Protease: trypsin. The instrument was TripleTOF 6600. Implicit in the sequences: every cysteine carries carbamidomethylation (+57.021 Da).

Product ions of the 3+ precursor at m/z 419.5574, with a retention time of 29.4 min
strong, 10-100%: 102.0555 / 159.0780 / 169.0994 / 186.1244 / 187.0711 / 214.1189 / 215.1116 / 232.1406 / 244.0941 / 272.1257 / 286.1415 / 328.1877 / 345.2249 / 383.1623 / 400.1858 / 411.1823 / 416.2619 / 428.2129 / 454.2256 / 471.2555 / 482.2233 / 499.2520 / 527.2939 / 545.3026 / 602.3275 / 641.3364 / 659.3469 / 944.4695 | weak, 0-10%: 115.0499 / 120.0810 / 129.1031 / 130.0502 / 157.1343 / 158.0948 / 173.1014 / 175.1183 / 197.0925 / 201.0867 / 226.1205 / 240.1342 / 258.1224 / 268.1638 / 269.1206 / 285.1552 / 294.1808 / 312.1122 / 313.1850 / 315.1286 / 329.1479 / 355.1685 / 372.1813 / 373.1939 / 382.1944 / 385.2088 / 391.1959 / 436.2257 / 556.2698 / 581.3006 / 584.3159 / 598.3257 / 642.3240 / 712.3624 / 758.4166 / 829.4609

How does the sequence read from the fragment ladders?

The precursor appears at m/z 419.5574 with charge 3+; its neutral mass is 1255.650 Da.

With water plus a proton (19.018) as the starting point, the y ladder from the C-terminus reads:
y1 175.1183: +156.1005 = R
y2 232.1406: +57.0223 = G
y3 345.2249: +113.0843 = L/I
y4 416.2619: +71.0370 = A
y5 545.3026: +129.0407 = E
y6 602.3275: +57.0249 = G
y7 659.3469: +57.0194 = G
y8 758.4166: +99.0697 = V
y9 829.4609: +71.0443 = A
y10 944.4695: +115.0086 = D
From: last y ion; to: whole peptide (MH+); difference: 312.19 = maybe R + R

b ladder from the N-terminus, baseline proton = 1.007:
b2 214.1189: +213.1116 = perhaps G + R, or N + V (order unknown)
b3 313.1850: +99.0661 = V
b4 428.2129: +115.0279 = D
b5 499.2520: +71.0391 = A
b6 598.3257: +99.0737 = V
b(n) 712.3624: +114.0367 = maybe N, or G + G

What the steps support is [213.1116]VDAVGGEALGR; they leave the rest open. Mass does not tell L from I, so L stands for either.

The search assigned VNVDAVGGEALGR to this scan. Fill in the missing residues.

213.1116 = VN (calculated 213.111)
Peptide mass: 1255.652 Da (calculated).

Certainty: high
Ion assignments:
| m/z | ion |
|---|---|
| 175.12 | y1 |
| 232.14 | y2 |
| 345.22 | y3 |
| 416.26 | y4 |
| 545.30 | y5 |
| 602.33 | y6 |
| 659.35 | y7 |
| 758.42 | y8 |
| 829.46 | y9 |
| 944.47 | y10 |
| 214.12 | b2 |
| 313.19 | b3 |
| 428.21 | b4 |
| 499.25 | b5 |
| 598.33 | b6 |
| 712.36 | b8 |
| 158.09 | y1-NH3 |
| 215.11 | y2-NH3 |
| 527.29 | y5-H2O |
| 584.32 | y6-H2O |
| 641.34 | y7-H2O |
| 642.32 | y7-NH3 |
| 197.09 | b2-NH3 |
| 411.18 | b4-NH3 |
| 482.22 | b5-NH3 |
| 581.30 | b6-NH3 |
| 186.12 | a2 |
| 471.26 | a5 |
| 115.05 | internal GG |
| 159.08 | internal DA-CO |
| 187.07 | internal DA |
| 201.09 | internal EA |
| 244.09 | internal GGE |
| 285.16 | internal AVGG |
| 286.14 | internal VDA |
| 315.13 | internal GGEA |
| 329.15 | internal NVD |
| 385.21 | internal VDAV |
| 400.19 | internal NVDA |
| 102.06 | imm. E |